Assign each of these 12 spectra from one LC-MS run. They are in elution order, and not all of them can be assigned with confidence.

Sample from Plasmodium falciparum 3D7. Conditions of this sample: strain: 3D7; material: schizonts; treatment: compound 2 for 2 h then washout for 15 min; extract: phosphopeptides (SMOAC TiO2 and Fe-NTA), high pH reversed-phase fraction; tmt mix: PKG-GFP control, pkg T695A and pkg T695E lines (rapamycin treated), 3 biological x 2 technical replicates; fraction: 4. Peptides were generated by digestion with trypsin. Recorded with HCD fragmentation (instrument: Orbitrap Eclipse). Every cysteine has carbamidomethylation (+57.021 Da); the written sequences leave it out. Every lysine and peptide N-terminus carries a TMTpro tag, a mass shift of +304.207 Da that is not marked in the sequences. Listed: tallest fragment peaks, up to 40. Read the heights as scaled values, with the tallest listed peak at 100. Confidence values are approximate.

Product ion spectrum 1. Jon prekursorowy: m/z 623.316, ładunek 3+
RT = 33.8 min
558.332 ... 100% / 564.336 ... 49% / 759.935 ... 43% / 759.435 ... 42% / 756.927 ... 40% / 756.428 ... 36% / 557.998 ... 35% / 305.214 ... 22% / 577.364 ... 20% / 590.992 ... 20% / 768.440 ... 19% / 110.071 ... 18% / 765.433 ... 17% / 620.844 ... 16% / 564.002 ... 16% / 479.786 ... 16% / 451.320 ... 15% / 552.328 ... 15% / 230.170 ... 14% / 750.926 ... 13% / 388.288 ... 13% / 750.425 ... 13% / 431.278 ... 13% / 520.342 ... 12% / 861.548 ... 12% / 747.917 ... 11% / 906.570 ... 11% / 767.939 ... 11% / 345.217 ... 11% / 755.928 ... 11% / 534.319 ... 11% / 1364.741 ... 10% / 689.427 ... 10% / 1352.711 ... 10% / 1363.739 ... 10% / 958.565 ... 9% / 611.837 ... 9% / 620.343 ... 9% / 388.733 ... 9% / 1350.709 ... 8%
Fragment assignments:
451.320  y1
689.427  b3
345.217  b3++
388.733  b4++
520.342  y2-H3PO4
577.364  y3-H3PO4
759.435  b4-NH3
958.565  b6-H3PO4
479.786  b6-H3PO4++
110.071  immonium H
305.214  cleaved tag
Ranked matches:
1. RVESIS[Phospho]HGS[Phospho]K, confident
PTMs: phosphorylation on S6 and phosphorylation on S9; Backbone bonds with an ion: 3 of 9; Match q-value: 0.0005; Precursor neutral mass: 1866.926 Da; Order not fixed by the main ion series: R1-E3, I5-S9

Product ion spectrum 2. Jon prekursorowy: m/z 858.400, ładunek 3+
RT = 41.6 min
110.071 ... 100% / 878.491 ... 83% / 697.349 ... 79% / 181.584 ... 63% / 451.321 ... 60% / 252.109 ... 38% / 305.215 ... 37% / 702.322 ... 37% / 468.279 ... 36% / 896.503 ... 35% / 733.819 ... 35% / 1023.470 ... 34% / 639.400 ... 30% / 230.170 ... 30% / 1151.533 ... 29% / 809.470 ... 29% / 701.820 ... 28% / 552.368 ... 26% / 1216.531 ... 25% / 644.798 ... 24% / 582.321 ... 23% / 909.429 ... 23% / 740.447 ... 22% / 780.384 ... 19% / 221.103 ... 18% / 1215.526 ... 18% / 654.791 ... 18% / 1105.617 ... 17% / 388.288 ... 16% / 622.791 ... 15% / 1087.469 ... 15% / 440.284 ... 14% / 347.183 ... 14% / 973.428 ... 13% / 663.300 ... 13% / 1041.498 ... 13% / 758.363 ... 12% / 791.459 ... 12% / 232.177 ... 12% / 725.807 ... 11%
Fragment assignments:
451.321  y1
552.368  y2
639.400  y3
740.447  y4
468.279  b1
582.321  b2
697.349  b3
973.428  b5
1087.469  b6
1215.526  b7
733.819  b9++
809.470  y5-H3PO4
896.503  y6-H3PO4
780.384  b4-CH4SO
909.429  b5-CH4SO
1023.470  b6-CH4SO
1151.533  b7-CH4SO
440.284  a1
252.109  int(HN)
110.071  immonium H
305.215  cleaved tag
1216.531  b7 isotope
Ranked matches:
1. YNDM[Oxidation]ENQHNLSS[Phospho]TSTK, probable
2. YNDM[Oxidation]ENQHNLS[Phospho]STSTK, unlikely
The fragments leave the site open.
PTMs: oxidation on M4 and phosphorylation on S12; Backbone bonds with an ion: 11 of 15; Precursor neutral mass: 2572.178 Da; Order not fixed by the main ion series: M4-E5, H8-N9, L10-S12

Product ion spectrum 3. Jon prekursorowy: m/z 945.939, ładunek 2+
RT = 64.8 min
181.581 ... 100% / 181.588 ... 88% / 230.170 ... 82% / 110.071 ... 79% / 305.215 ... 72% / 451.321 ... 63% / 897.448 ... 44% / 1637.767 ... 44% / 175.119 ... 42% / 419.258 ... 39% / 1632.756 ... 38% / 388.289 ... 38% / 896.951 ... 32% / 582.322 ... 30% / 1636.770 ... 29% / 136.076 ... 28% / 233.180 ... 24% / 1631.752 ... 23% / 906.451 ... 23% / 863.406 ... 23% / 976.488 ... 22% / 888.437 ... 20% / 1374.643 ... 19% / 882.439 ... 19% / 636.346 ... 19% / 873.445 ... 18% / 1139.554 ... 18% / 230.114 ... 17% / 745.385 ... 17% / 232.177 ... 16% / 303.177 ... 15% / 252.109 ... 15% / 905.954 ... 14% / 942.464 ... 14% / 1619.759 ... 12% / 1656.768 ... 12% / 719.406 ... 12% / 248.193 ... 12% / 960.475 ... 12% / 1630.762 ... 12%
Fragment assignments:
175.119  y1
303.177  y2
636.346  y5
419.258  b1
582.322  b2
745.385  b3
873.445  b4
960.475  b5
1374.643  y11-H3PO4
942.464  b5-H2O
896.951  prec-H3PO4++
136.076  immonium Y
305.215  cleaved tag
897.448  prec-H3PO4++ isotope
Ranked matches:
1. NYYQSQS[Phospho]SFVQR, probable
PTMs: phosphorylation on S7; Backbone bonds with an ion: 8 of 11; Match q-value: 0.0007; Precursor neutral mass: 1889.863 Da; Order not fixed by the main ion series: Q6-S7, S8-V10

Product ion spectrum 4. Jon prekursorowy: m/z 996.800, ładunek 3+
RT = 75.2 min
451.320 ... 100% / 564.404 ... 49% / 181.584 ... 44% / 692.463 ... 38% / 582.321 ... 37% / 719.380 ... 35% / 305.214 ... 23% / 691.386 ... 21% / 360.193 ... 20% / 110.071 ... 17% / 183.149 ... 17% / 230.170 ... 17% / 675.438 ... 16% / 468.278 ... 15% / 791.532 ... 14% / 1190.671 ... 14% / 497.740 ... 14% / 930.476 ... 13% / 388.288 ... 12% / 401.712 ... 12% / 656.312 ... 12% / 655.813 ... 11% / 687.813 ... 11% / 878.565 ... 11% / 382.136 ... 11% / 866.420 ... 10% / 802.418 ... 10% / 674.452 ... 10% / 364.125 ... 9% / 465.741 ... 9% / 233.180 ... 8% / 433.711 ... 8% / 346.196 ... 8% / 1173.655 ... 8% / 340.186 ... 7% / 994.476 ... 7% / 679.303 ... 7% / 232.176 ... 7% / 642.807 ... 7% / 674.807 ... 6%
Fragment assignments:
451.320  y1
564.404  y2
692.463  y3
791.532  y4
878.565  y5
468.278  b1
582.321  b2
719.380  b3
360.193  b3++
866.420  b4
433.711  b4++
994.476  b5
497.740  b5++
674.452  y3-H2O
675.438  y3-NH3
1190.671  y8-H3PO4
802.418  b4-CH4SO
930.476  b5-CH4SO
691.386  a3
340.186  int(PIE)
110.071  immonium H
305.214  cleaved tag
Ranked matches:
1. YNHM[Oxidation]QTS[Phospho]NNPIES[Phospho]NSVQIK, possible
2. YNHM[Oxidation]QT[Phospho]SNNPIES[Phospho]NSVQIK, unlikely
3. YNHM[Oxidation]QT[Phospho]S[Phospho]NNPIESNSVQIK, unlikely
The fragments leave the site open.
Precursor neutral mass: 2987.378 Da

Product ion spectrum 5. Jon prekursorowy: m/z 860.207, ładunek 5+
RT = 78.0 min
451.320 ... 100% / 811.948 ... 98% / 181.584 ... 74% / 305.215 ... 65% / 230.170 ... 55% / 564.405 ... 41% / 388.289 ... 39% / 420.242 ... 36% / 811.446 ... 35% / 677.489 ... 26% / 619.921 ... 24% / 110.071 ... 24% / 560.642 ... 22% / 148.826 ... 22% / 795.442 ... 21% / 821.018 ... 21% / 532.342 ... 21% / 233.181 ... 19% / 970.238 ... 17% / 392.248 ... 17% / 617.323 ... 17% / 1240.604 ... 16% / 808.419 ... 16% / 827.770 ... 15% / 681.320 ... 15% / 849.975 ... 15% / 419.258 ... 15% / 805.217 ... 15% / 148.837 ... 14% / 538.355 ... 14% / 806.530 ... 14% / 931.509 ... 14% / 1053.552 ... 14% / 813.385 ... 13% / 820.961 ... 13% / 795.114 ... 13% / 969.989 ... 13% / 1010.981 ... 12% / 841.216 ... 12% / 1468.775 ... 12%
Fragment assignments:
451.320  y1
564.405  y2
677.489  y3
806.530  y4
619.921  y5++
849.975  y9++
931.509  y10++
420.242  b1
681.320  b3
617.323  b3-CH4SO
392.248  a1
110.071  immonium H
305.215  cleaved tag
Ranked matches:
1. DM[Oxidation]NINHKHES[Phospho]S[Phospho]DNEYDDDDKEIIK, likely
Precursor neutral mass: 4295.999 Da

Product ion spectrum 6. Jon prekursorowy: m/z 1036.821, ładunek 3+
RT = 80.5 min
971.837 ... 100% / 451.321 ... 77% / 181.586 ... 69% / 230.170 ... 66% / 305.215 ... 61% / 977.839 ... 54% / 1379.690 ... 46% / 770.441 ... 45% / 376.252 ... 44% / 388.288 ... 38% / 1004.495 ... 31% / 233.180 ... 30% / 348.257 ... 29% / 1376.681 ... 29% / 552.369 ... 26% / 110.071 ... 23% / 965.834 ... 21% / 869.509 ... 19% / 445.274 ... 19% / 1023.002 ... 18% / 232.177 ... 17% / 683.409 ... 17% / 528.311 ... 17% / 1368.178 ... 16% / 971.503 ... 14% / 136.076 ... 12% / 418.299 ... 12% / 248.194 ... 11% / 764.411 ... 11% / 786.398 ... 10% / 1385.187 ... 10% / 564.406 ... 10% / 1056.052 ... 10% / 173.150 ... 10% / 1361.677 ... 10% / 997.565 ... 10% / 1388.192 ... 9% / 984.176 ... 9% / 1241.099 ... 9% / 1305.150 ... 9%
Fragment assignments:
451.321  y1
552.369  y2
683.409  y3
770.441  y4
869.509  y5
997.565  y6
764.411  y11++
376.252  b1
445.274  b2-H3PO4
348.257  a1
305.215  cleaved tag
Ranked matches:
1. AS[Phospho]TEEVS[Phospho]QERSENSIQVSMTK, unlikely
2. AS[Phospho]TEEVSQERSENS[Phospho]IQVSMTK, unlikely
3. AS[Phospho]TEEVSQERS[Phospho]ENSIQVSMTK, unlikely
4. AS[Phospho]T[Phospho]EEVSQERSENSIQVSMTK, unlikely
The fragments leave the site open.
Precursor neutral mass: 3107.441 Da

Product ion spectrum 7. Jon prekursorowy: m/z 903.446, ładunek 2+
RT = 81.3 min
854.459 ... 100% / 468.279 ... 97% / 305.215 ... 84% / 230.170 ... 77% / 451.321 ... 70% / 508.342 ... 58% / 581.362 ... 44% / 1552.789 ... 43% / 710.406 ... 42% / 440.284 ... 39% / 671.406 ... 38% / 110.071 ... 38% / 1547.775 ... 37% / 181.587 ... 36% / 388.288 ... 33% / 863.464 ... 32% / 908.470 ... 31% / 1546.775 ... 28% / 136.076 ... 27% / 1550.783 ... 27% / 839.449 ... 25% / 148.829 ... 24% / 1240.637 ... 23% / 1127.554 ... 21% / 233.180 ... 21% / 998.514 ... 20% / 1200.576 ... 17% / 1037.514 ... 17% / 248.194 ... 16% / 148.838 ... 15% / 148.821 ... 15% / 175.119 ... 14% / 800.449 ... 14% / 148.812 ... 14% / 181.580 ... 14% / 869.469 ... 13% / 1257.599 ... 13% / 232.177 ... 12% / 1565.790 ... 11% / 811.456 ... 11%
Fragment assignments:
451.321  y1
508.342  y2
671.406  y3
800.449  y4
468.279  b1
581.362  b2
710.406  b3
839.449  b4
869.469  y5-H3PO4
998.514  y6-H3PO4
1127.554  y7-H3PO4
1240.637  y8-H3PO4
908.470  b5-H3PO4
1037.514  b6-H3PO4
1200.576  b7-H3PO4
1257.599  b8-H3PO4
440.284  a1
811.456  a4
854.459  prec-H3PO4++
136.076  immonium Y
305.215  cleaved tag
Ranked matches:
1. YLEES[Phospho]EYGK, confident
PTMs: phosphorylation on S5; Backbone bonds with an ion: 8 of 8; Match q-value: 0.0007; Precursor neutral mass: 1804.877 Da; Order not fixed by the main ion series: none

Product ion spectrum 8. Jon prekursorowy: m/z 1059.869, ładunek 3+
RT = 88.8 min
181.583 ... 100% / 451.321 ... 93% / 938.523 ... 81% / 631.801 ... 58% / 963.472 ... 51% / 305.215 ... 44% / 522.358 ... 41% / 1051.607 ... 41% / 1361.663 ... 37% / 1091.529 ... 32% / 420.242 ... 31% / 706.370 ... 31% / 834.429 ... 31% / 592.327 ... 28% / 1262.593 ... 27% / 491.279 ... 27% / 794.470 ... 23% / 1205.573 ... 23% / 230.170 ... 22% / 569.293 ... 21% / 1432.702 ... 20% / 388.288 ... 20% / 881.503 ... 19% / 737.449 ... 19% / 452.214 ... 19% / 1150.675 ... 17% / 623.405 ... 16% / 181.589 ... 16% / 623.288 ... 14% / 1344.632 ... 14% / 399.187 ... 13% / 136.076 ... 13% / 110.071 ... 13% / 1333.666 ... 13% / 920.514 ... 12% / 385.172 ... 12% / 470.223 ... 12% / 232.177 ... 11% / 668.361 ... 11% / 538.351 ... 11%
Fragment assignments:
451.321  y1
522.358  y2
623.405  y3
737.449  y4
794.470  y5
881.503  y6
938.523  y7
1051.607  y8
1150.675  y9
420.242  b1
491.279  b2
592.327  b3
706.370  b4
834.429  b5
963.472  b6
1091.529  b7
1205.573  b8
1262.593  b9
1361.663  b10
1432.702  b11
920.514  y7-H2O
1344.632  b10-NH3
1333.666  a10
305.215  cleaved tag
Ranked matches:
1. DATNQEQNGVALS[Phospho]SEVVIGSGNTAK, possible
2. DATNQEQNGVALSS[Phospho]EVVIGSGNTAK, possible
The fragments leave the site open.
Precursor neutral mass: 3176.585 Da

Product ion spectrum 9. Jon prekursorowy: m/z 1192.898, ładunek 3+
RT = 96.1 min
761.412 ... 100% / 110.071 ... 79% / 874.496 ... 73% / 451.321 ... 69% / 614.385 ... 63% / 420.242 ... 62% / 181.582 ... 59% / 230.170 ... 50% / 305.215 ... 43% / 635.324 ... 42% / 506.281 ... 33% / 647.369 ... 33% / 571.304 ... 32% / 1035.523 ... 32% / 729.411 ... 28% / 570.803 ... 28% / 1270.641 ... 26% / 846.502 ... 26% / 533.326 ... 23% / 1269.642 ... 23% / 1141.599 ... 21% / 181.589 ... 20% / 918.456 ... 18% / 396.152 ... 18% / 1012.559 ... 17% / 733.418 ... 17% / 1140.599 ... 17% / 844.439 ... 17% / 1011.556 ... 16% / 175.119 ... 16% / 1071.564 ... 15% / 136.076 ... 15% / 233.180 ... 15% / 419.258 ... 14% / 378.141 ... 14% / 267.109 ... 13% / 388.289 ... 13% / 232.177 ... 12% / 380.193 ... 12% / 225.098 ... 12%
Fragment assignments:
451.321  y1
614.385  y2
729.411  y3
844.439  y4
1071.564  y6
420.242  b1
533.326  b2
647.369  b3
761.412  b4
874.496  b5
1011.556  b6
506.281  b6++
1140.599  b7
570.803  b7++
1269.642  b8
635.324  b8++
733.418  a4
846.502  a5
267.109  int(HE)
378.141  int(HEE-H2O)
380.193  int(IHE)
396.152  int(HEE)
110.071  immonium H
136.076  immonium Y
305.215  cleaved tag
571.304  b7++ isotope
1012.559  b6 isotope
1141.599  b7 isotope
1270.641  b8 isotope
Ranked matches:
1. DINNIHEEIHS[Phospho]NNVESFENLDDYK, possible
2. DINNIHEEIHSNNVES[Phospho]FENLDDYK, possible
The fragments leave the site open.
Precursor neutral mass: 3575.672 Da

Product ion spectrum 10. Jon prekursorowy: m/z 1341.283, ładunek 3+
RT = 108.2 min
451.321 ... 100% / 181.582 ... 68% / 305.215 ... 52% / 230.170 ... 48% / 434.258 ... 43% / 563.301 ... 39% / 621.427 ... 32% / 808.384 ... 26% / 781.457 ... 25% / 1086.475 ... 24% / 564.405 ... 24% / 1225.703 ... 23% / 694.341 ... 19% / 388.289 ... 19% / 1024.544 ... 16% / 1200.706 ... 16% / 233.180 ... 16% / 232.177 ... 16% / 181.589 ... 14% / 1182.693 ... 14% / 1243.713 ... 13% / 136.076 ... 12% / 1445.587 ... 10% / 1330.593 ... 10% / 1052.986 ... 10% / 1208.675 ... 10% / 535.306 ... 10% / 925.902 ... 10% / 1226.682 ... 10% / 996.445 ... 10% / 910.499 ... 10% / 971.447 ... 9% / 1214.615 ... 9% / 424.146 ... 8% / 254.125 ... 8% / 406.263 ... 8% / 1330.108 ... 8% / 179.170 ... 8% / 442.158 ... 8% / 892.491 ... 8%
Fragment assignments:
451.321  y1
564.405  y2
621.427  y3
781.457  y4
910.499  y5
1024.544  y6
434.258  b1
563.301  b2
694.341  b3
808.384  b4
971.447  b5
1086.475  b6
892.491  y5-H2O
406.263  a1
535.306  a2
136.076  immonium Y
305.215  cleaved tag
Ranked matches:
1. EEMNYDENDNRYILLES[Phospho]QDIENECGLK, likely
2. EEMNYDENDNRY[Phospho]ILLESQDIENECGLK, unlikely
The fragments leave the site open.
Precursor neutral mass: 4020.827 Da

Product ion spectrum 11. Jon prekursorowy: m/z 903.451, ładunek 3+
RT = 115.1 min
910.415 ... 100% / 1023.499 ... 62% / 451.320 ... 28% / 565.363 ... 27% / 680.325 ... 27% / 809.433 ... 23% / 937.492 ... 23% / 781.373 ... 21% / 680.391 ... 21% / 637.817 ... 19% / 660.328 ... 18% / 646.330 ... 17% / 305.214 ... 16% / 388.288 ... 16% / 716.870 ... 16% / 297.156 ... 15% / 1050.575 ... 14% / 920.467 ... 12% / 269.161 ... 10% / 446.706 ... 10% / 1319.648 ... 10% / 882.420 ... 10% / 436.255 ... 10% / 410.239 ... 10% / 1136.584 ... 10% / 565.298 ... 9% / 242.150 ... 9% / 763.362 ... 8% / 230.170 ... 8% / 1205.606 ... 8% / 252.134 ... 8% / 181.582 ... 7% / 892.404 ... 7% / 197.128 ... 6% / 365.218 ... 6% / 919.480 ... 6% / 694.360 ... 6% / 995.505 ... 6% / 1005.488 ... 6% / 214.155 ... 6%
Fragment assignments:
451.320  y1
565.363  y2
680.391  y3
809.433  y4
937.492  y5
1050.575  y6
436.255  b1
565.298  b2
680.325  b3
781.373  b4
910.415  b5
1023.499  b6
1136.584  b7
919.480  y5-H2O
920.467  y5-NH3
763.362  b4-H2O
892.404  b5-H2O
1005.488  b6-H2O
1205.606  b8-H3PO4
1319.648  b9-H3PO4
882.420  a5
995.505  a6
214.155  int(IQ-CO)
242.150  int(IQ)
305.214  cleaved tag
Ranked matches:
1. MEDTELLS[Phospho]NIQIQEDNK, confident
PTMs: phosphorylation on S8; Backbone bonds with an ion: 13 of 16; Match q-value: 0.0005; Precursor neutral mass: 2707.331 Da; Order not fixed by the main ion series: S8-Q11

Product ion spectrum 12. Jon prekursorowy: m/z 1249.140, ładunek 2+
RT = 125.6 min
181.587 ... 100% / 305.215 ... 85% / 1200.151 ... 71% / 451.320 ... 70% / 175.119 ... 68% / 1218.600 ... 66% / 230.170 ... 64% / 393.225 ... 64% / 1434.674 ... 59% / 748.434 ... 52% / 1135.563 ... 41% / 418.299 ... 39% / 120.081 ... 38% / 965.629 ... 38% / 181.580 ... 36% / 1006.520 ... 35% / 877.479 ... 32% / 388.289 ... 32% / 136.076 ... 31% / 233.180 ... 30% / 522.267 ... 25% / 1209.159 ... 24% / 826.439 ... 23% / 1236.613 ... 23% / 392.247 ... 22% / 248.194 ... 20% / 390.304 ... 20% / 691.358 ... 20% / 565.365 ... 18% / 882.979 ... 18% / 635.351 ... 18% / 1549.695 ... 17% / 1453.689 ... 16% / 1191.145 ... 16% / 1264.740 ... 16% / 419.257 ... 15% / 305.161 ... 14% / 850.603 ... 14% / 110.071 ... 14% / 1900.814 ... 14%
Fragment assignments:
175.119  y1
393.225  y3
522.267  y4
635.351  y5
748.434  y6
877.479  y7
1006.520  y8
1135.563  y9
418.299  b1
850.603  b2
965.629  b3
305.161  y2-NH3
1218.600  y10-H3PO4
1434.674  y12-H3PO4
1549.695  y13-H3PO4
1264.740  b6-H3PO4
826.439  b9-H3PO4++
882.979  b10-H3PO4++
390.304  a1
1200.151  prec-H3PO4++
120.081  immonium F
305.215  cleaved tag
Ranked matches:
1. LKDTDT[Phospho]EEELIEAFR, probable
2. LKDT[Phospho]DTEEELIEAFR, unlikely
The fragments leave the site open.
PTMs: phosphorylation on T6; Backbone bonds with an ion: 11 of 14; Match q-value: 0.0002; Precursor neutral mass: 2496.265 Da; Order not fixed by the main ion series: T4-T6, A13-F14